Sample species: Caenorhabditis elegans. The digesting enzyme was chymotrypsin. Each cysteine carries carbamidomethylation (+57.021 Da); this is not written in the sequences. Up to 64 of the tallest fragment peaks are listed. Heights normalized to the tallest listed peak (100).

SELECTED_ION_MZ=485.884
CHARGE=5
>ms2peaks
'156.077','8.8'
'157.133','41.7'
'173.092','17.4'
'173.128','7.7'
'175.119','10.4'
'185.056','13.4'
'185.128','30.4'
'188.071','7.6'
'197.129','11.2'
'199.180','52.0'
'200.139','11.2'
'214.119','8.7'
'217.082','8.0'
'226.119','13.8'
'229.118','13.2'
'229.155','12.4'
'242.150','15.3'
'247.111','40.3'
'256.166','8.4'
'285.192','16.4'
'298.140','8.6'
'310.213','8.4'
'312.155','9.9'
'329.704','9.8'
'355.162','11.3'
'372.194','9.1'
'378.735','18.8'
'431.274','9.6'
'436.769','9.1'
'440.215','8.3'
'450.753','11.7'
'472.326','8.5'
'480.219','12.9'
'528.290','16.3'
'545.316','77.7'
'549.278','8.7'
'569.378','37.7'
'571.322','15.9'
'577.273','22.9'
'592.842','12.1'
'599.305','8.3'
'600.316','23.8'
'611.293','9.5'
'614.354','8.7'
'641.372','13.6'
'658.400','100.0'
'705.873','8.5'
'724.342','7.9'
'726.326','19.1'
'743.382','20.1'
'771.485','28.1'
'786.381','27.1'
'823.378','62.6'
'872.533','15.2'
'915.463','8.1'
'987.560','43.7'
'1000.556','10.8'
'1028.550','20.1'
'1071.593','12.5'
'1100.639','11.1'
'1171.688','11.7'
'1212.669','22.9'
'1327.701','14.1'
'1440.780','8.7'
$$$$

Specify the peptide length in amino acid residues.
Length: 22 residues.

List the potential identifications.
1) IIGDRQTGKTAIAIDTIINQKR (prob. 0.99)

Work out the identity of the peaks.
m/z 658.400: y5
m/z 545.316: y4
m/z 199.180: a2
m/z 987.560: y8
m/z 771.485: y6
m/z 528.290: y4-NH3
m/z 571.322: b11++
m/z 872.533: y7
m/z 641.372: y5-NH3
m/z 1171.688: y10
m/z 1100.639: y9
m/z 175.119: y1
m/z 329.704: y5++
m/z 431.274: y3
m/z 436.769: y7++
m/z 256.166: internal-AIA

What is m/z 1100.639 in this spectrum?
The annotation at m/z 1100.639 is y9, which stands for the last 9 residues (IDTIINQKR), charge 1+.

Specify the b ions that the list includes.
b11.

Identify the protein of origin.
ATP synthase subunit alpha, mitochondrial (atp-1, Q9XXK1), residues 195 to 216.

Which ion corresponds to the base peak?
The peak at m/z 658.400 comes from y5, that is, the last 5 residues (INQKR), charge 1+.